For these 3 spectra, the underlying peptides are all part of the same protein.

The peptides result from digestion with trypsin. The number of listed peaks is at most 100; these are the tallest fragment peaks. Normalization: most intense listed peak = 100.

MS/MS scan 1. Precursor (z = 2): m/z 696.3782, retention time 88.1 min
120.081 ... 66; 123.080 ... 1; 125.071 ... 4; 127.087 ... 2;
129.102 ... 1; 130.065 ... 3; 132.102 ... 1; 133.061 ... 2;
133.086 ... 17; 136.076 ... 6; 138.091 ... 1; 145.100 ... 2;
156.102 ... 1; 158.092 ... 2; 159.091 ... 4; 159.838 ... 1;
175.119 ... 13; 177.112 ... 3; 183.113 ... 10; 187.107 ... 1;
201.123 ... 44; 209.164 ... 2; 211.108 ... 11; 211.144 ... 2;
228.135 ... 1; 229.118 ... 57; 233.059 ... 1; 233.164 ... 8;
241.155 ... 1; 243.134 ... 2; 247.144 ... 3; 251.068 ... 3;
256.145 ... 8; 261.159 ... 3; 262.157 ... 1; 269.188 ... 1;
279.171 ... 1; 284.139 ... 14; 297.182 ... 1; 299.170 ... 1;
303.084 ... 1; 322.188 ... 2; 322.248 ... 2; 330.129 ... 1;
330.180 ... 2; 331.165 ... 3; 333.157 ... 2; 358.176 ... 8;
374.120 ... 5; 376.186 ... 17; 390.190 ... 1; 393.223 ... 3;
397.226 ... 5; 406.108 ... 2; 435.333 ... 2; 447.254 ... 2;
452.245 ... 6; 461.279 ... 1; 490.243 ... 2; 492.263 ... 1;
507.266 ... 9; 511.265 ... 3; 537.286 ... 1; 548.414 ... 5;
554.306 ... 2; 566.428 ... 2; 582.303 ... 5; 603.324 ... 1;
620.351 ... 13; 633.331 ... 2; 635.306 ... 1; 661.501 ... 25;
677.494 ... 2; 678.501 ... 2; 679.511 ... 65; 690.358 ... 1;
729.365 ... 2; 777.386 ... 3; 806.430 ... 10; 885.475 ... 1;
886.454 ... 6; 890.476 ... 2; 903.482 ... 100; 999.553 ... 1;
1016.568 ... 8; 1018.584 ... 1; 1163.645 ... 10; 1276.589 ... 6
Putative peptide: EVFLPWLNAFR
Estimated confidence: almost certain
Other contenders: n/a
What each peak is: F immonium 120.081, y1-NH3 158.092, W immonium 159.091, y1 175.119, a2 201.123, b2-H2O 211.108, int LP 211.144, int LN 228.135, b2 229.118, int FL-CO 233.164, int VF 247.144, int PW-CO 256.145, int FL 261.159, int PW 284.139, int LNA 299.170, y2 322.188, int NAF 333.157, b3-H2O 358.176, b3 376.186, y3 393.223, int LPW 397.226, y7++ 452.245, y4-NH3 490.243, y4 507.266, int PWLN 511.265, int PWLNA 582.303, y5-NH3 603.324, y5 620.351, y6 806.430, y7-NH3 886.454, y7 903.482, y8 1016.568, y9 1163.645

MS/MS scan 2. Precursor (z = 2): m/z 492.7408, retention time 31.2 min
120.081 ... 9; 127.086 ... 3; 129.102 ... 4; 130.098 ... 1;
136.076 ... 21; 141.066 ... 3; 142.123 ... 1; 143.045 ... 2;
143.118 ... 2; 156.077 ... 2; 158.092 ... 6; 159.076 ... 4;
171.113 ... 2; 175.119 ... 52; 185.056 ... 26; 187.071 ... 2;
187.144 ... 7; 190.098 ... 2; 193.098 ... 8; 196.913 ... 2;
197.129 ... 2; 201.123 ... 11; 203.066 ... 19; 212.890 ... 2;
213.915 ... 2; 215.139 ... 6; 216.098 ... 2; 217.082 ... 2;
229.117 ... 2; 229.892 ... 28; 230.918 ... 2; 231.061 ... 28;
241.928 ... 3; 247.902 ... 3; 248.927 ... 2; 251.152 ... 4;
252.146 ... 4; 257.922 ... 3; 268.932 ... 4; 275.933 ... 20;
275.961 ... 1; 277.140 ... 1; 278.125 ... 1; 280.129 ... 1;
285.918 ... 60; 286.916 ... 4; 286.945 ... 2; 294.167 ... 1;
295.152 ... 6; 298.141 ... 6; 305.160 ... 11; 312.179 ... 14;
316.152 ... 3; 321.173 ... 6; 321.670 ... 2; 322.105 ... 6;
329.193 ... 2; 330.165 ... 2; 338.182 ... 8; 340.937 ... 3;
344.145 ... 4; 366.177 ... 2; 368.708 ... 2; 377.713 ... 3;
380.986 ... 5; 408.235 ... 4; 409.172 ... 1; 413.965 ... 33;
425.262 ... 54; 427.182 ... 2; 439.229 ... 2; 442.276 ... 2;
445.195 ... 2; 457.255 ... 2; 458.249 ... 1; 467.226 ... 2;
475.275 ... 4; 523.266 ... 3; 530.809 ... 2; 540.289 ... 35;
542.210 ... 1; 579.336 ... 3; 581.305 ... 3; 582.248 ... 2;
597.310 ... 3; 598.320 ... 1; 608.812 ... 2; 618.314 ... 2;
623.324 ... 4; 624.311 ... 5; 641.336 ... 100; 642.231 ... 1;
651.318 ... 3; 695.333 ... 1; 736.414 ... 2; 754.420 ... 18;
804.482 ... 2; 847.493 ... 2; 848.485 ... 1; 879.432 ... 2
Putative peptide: DDITDLHR
Estimated confidence: almost certain
Other contenders: n/a
What each peak is: y1-NH3 158.092, y1 175.119, int IT-CO 187.144, int IT-H2O 197.129, int DI-CO 201.123, a2 203.066, int IT 215.139, int TD 217.082, int DI 229.117, b2 231.061, int LH 251.152, y2-H2O 294.167, y2-NH3 295.152, y2 312.179, a3 316.152, y5++ 321.173, int DIT 330.165, b3 344.145, int DLH 366.177, y6-H2O++ 368.708, y6++ 377.713, y3-NH3 408.235, y3 425.262, b4-H2O 427.182, b4 445.195, int TDLH 467.226, y4-NH3 523.266, y4 540.289, b5-H2O 542.210, y5-H2O 623.324, y5-NH3 624.311, y5 641.336, y6-H2O 736.414, y6 754.420

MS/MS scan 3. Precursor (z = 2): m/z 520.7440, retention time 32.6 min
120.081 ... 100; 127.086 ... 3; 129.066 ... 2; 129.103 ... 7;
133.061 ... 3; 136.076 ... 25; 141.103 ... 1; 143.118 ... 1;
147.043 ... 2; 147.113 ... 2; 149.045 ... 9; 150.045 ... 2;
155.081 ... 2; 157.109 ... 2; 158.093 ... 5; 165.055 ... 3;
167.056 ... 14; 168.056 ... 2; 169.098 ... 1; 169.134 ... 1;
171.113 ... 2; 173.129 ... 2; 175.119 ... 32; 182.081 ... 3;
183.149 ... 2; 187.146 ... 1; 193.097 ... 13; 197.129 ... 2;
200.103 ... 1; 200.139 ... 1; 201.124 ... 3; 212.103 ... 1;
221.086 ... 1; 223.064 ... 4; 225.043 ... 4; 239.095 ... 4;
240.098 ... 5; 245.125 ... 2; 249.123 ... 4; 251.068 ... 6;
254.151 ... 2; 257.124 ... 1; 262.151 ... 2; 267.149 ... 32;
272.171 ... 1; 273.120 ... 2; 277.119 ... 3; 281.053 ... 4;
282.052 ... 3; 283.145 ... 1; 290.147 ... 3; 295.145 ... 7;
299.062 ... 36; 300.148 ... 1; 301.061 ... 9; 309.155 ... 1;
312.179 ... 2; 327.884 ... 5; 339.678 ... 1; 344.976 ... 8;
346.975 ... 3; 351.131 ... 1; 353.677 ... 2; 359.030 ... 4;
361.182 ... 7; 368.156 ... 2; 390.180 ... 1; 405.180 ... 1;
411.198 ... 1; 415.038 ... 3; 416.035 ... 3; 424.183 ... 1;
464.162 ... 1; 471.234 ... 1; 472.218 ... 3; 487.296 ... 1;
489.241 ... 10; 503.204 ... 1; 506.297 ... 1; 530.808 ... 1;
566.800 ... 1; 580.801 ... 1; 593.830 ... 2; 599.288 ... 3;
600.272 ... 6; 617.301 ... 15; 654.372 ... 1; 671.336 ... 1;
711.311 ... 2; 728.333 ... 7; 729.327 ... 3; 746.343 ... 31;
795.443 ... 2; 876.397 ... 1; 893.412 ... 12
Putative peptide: FFEQQADR
Estimated confidence: almost certain
Other contenders: n/a
What each peak is: F immonium 120.081, y1-H2O 157.109, y1-NH3 158.093, y1 175.119, int QA 200.103, y4++ 245.125, int FE-CO 249.123, int QQ 257.124, a2 267.149, y2-NH3 273.120, int FE 277.119, y2 290.147, b2 295.145, y5-H2O++ 300.148, y5++ 309.155, y3 361.182, int FEQ 405.180, b3 424.183, y4-H2O 471.234, y4-NH3 472.218, y4 489.241, y5-H2O 599.288, y5-NH3 600.272, y5 617.301, y6-H2O 728.333, y6 746.343, y7 893.412

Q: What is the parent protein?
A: isoleucine--tRNA ligase (PTSG_12343, F2UBS1, Salpingoeca rosetta).

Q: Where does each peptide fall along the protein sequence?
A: DDITDLHR (605-612), EVFLPWLNAFR (763-773), FFEQQADR (774-781).

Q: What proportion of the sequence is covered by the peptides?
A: The covered part amounts to 27 of 1193 residues (2%).